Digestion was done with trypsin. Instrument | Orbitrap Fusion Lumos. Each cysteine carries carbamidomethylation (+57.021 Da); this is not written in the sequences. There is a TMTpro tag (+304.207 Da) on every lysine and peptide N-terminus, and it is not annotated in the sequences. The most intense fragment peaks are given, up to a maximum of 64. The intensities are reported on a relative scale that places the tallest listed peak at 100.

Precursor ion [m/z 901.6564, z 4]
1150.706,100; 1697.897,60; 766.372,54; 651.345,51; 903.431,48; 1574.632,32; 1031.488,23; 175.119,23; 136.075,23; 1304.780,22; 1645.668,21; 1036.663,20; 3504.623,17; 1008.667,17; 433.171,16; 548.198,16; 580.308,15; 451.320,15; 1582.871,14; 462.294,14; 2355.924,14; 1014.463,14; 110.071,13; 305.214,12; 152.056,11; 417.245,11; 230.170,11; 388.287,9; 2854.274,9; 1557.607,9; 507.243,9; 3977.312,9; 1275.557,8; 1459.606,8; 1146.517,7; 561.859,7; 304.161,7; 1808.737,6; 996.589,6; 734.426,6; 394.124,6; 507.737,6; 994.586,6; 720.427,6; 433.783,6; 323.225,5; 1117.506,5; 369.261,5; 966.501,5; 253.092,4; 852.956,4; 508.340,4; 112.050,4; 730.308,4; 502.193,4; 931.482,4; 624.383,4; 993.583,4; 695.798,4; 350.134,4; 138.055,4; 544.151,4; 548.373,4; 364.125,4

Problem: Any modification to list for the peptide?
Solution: Reportable modification: yes; phosphorylation on S14.

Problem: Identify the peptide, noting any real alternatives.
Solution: {"KEGINPGYDDYADS(ph)DEDQHDAYLER": 0.99}

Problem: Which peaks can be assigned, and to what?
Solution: 110.071 = H immonium | 136.075 = Y immonium | 175.119 = y1 | 253.092 = int. HD | 304.161 = y2 | 305.214 = tag ion | 350.134 = int. DYA | 369.261 = b1²⁺ | 394.124 = int. YDD | 417.245 = y3 | 433.171 = int. PGYD | 433.783 = b2²⁺ | 462.294 = b3²⁺ | 507.243 = y8-H2O²⁺ | 507.737 = y8-NH3²⁺ | 548.198 = int. PGYDD | 580.308 = y4 | 624.383 = b6²⁺ | 651.345 = y5 | 695.798 = y11²⁺ | 730.308 = y12-H3PO4²⁺ | 734.426 = b8²⁺ | 766.372 = y6 | 903.431 = y7 | 966.501 = b12²⁺ | 1008.667 = a4 | 1014.463 = y8-NH3 | 1031.488 = y8 | 1036.663 = b4 | 1146.517 = y9 | 1150.706 = b5 | 1275.557 = y10 | 1304.780 = b7 | 1459.606 = y12-H3PO4 | 1574.632 = y13-H3PO4 | 1582.871 = b9 | 1645.668 = y14-H3PO4 | 1697.897 = b10 | 1808.737 = y15-H3PO4 | 2355.924 = y20-H3PO4

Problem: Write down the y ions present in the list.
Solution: y1, y2, y3, y4, y5, y6, y7, y8, y9, y10 and y11.

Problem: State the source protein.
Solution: FACT complex subunit SSRP1 (Ssrp1, Q08943), residues 431 to 455.